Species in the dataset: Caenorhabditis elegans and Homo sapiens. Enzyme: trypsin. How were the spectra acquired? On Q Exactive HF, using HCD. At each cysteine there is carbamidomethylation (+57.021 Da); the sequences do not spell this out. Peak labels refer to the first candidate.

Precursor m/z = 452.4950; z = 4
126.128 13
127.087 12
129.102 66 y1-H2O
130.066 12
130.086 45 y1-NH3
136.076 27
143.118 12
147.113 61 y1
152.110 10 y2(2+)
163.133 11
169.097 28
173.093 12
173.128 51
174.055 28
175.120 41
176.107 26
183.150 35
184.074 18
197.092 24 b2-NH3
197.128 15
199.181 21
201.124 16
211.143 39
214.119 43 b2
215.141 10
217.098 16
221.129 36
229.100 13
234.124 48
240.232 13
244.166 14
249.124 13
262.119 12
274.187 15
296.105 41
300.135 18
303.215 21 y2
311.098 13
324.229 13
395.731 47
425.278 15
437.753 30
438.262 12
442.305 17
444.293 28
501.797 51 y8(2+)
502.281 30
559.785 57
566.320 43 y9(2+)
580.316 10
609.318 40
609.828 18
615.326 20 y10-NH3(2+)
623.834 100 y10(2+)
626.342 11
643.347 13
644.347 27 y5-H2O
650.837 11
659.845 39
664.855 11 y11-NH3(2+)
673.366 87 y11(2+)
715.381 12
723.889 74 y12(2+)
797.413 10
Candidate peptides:
1. VNFTVDEIRALMDRK | very high
Bond coverage: 8 of 14
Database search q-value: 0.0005
Taxon: Caenorhabditis elegans
Neutral mass: 1805.951 Da
Stretches of unproven order: V1-N2, I8-D13